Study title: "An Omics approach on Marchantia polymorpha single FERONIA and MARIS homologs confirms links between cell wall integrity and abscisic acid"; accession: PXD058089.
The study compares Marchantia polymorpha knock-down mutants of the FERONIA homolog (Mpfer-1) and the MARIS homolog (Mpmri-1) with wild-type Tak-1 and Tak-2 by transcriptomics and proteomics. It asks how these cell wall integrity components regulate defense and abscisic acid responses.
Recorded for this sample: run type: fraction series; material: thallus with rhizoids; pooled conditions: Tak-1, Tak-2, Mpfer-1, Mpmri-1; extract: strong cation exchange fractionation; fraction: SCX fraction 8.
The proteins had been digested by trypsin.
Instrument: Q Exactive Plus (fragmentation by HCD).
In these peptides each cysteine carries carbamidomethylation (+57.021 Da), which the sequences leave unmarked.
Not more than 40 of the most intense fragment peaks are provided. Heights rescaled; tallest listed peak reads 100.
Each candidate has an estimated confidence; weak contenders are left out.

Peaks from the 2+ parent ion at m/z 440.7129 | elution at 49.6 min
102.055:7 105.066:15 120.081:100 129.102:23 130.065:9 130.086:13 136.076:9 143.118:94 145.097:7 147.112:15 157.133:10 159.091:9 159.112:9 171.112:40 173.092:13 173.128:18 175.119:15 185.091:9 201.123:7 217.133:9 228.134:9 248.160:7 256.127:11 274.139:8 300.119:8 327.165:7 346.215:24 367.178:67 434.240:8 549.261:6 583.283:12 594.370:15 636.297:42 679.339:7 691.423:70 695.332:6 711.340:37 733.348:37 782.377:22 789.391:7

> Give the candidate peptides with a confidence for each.
#1 FPSDWTK	99%

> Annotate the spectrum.
120.081: immonium F, 367.178: y6++, 636.297: y5+, 733.348: y6+, 129.102: y1-H2O+, 147.112: y1+, 130.086: y1-NH3+, 217.133: a2+, 159.091: immonium W, 434.240: y3+, 300.119: int(PSD), 248.160: y2+, 549.261: y4+

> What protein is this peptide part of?
Cytochrome P450 (AXG93_3218s1280, A0A176WJC2), residues 485 to 491.

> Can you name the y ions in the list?
y1, y2, y3, y4, y5 and y6.

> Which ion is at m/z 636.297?
The peak at m/z 636.297 comes from y5+, that is, the last 5 residues (SDWTK), charge 1+.

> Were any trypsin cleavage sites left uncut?
No missed sites.